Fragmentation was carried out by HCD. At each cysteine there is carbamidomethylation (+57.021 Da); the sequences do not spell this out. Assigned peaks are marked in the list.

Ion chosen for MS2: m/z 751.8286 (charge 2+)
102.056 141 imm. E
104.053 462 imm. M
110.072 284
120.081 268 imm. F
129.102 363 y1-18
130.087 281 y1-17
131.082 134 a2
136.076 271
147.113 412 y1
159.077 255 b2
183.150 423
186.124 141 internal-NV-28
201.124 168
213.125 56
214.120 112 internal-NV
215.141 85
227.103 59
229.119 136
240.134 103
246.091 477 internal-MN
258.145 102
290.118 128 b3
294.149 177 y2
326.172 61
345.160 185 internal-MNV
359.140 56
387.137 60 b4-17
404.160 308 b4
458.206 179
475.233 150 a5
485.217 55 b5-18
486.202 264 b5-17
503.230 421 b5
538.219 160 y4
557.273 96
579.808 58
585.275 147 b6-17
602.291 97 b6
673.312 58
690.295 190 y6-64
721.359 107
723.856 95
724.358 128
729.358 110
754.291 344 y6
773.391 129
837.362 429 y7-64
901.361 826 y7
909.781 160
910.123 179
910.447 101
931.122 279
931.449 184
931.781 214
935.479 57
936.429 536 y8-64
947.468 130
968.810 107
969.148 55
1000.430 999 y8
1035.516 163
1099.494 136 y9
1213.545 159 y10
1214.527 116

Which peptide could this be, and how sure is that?
SAMNVVFSEDEM(+15.99)K
Conf.: 0.99
Next best: nothing close